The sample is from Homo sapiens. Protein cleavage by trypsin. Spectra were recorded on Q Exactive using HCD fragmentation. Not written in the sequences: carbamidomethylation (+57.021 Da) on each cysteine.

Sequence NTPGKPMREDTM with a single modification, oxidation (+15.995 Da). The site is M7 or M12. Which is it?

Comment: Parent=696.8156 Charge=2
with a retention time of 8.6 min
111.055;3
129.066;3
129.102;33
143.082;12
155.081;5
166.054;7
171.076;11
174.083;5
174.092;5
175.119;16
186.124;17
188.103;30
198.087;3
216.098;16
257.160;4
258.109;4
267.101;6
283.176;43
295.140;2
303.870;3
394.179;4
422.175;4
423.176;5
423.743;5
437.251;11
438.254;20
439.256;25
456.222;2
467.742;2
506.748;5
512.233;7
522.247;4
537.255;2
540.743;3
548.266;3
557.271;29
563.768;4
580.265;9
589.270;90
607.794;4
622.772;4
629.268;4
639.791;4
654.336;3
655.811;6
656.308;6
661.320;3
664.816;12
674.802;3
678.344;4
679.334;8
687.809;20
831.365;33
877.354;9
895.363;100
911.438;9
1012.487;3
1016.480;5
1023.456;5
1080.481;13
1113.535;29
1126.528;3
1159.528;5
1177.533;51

y1 at 166.054, y2 at 267.101 and b10++ at 563.768 can be matched with the modification on M12, but not with it on M7. The answer is M12, corresponding to NTPGKPMREDTM(ox).

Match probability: 99%
Peak labels: 166.054: y1, 267.101: y2, 895.363: y7, 1023.456: y8, 512.233: y8++, 1080.481: y9, 540.743: y9++, 1177.533: y10, 589.270: y10++, 639.791: y11++, 216.098: b2, 1126.528: b10, 563.768: b10++, 831.365: y7-CH4SO, 877.354: y7-H2O, 1016.480: y9-CH4SO, 1113.535: y10-CH4SO, 1159.528: y10-H2O, 557.271: y10-CH4SO++, 580.265: y10-H2O++, 607.794: y11-CH4SO++, 198.087: b2-H2O, 295.140: b3-H2O, 188.103: a2, 664.816: precursor-CH4SO++, 687.809: precursor-H2O++, 155.081: internal PG, 186.124: internal GK, 283.176: internal PGK, 629.268: internal PMRED